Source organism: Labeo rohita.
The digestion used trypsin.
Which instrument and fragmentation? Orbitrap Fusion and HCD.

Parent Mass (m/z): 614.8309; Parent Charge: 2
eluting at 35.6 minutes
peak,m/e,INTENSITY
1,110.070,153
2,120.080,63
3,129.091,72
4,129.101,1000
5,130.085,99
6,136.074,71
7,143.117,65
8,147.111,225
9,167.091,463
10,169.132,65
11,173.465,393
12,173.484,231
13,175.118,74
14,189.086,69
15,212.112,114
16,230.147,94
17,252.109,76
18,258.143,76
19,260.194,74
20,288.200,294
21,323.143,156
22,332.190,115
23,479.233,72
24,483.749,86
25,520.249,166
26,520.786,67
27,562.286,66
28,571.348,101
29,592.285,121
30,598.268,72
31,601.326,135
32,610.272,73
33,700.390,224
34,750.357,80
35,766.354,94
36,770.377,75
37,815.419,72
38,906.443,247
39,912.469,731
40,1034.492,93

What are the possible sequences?
1. STKPDVPTDLR [99%]

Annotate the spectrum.
175.118 -> y1, 189.086 -> b2, 288.200 -> y2, 520.786 -> y9++, 601.326 -> y5, 700.390 -> y6, 815.419 -> y7, 912.469 -> y8